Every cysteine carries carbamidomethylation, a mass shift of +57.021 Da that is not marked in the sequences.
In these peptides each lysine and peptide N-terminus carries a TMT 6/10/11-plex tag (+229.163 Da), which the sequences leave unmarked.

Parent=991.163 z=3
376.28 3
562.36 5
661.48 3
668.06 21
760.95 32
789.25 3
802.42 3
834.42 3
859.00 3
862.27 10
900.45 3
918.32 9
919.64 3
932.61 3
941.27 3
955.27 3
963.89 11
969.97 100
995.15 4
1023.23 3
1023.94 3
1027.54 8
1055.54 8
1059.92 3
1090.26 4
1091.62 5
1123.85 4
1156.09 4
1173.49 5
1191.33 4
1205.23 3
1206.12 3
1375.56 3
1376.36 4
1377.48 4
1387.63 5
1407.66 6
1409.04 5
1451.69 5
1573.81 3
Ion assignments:
376.28	y1 +K
562.36	y2 +W
661.48	y3 +V
789.25	y4 +Q
918.32	y5 +E
1090.26	y7 +GD
1451.69	y10 +M[Oxidation]LT
1055.54	y14 2+
862.27	b5
668.06	b7 2+ +KD
760.95	b9 2+ +AD
834.42	b10 2+ +M[Oxidation]
941.27	b12 2+ +LT
969.97	b13 2+ +G
1027.54	b14 2+ +D
1156.09	b16 2+ +EQ
900.45	y5-H2O
1173.49	y8-H2O
1387.63	b8-H2O
Proposed sequence: CQTQDKDADM[Oxidation]LTGDEQVWK (99%)
Elemental formula: C117[13C]12H206N29[15N]3O43S2 | Explained intensity: 74% | Protein: Histone-lysine N-methyltransferase SMYD3 (SMYD3, Q9H7B4) | Protein positions: 266-284 | Organism: Homo sapiens | Neutral mass: 2970.467 Da

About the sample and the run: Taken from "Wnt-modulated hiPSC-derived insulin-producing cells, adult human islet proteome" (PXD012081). Material from Homo sapiens was analysed. Sample conditions: run type: fraction series; material: hiPSC-derived pancreatic endocrine cells and adult pancreatic islets (mixed in TMT pool); extract: basic pH reversed-phase peptide fraction. Peptides were generated by digestion with trypsin. Instrument: Orbitrap Fusion; fragmentation: CID. Expect fragment mass errors of up to 0.5 m/z.